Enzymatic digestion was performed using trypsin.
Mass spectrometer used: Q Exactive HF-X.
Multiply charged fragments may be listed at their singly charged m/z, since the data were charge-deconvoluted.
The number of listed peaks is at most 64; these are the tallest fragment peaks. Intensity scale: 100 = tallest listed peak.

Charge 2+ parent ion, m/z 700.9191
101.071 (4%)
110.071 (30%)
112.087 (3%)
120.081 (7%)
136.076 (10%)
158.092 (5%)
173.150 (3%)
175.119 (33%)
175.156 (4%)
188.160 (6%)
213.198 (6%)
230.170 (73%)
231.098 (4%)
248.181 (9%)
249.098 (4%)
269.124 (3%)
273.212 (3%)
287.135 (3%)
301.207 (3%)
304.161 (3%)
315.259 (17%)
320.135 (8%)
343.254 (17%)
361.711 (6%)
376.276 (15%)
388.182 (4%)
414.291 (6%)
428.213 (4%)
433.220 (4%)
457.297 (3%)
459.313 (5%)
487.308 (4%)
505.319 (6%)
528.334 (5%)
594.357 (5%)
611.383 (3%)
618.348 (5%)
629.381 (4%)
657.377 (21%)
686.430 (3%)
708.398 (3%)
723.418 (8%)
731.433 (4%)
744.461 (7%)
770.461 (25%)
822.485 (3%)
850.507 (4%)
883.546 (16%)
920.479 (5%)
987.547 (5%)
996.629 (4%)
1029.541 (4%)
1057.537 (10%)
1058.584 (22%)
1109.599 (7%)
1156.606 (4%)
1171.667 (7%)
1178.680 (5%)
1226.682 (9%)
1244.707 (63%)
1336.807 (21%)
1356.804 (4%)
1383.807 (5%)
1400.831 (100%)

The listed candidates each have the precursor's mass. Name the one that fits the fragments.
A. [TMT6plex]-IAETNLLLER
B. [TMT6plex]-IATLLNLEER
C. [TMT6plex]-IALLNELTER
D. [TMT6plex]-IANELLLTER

D fits best. Matching b and y ions: 6 for A, 6 for B, 8 for C and 12 for D.

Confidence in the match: high
What each peak is: [(112.09, "immonium R-NH3"), (158.09, "y1-NH3"), (175.12, "y1"), (230.17, "tag ion"), (287.14, "y2-NH3"), (304.16, "y2"), (315.26, "a1"), (343.25, "b1"), (388.18, "y3-NH3"), (414.29, "b2"), (428.21, "ANEL internal"), (528.33, "b3"), (629.38, "a4"), (657.38, "b4"), (744.46, "y6"), (770.46, "b5"), (883.55, "b6"), (987.55, "y8"), (996.63, "b7"), (1058.58, "y9"), (1400.83, "precursor")]